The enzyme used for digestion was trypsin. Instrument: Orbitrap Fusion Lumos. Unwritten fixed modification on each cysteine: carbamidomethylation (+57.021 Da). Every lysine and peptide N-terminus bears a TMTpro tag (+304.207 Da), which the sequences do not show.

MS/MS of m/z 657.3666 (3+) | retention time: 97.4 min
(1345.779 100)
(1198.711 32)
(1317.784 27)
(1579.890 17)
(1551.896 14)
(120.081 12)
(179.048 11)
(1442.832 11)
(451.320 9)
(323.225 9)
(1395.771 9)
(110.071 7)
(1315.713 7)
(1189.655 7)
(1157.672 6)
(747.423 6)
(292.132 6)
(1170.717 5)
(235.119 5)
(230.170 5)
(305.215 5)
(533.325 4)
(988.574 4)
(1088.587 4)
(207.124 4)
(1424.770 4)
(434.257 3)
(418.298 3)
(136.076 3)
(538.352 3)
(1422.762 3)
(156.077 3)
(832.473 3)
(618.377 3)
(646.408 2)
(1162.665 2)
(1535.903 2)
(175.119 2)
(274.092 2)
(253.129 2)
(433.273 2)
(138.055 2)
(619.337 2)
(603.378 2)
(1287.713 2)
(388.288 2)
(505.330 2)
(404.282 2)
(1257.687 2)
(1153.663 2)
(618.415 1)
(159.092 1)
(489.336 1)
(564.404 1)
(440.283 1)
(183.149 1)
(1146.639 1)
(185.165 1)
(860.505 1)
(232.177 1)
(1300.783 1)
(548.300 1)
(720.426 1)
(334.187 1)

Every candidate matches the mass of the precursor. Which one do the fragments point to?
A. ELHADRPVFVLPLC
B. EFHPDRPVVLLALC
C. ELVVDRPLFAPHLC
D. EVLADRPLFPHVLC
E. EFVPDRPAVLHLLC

EVLADRPLFPHVLC, listed as D. Series b and y, matched ions: 3 for A, 3 for B, 5 for C, 11 for D and 4 for E.

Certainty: 99%
Matched peaks: immonium H 110.071, immonium F 120.081, y1 179.048, internal PH-CO 207.124, internal PH 235.119, y2 292.132, tag ion 305.215, internal PHV 334.187, b1 434.257, a2 505.330, b2 533.325, a3 618.415, b3 646.408, b5 832.473, b6 988.574, a8 1170.717, b8 1198.711, a9 1317.784, b9 1345.779, b10 1442.832, a11 1551.896, b11 1579.890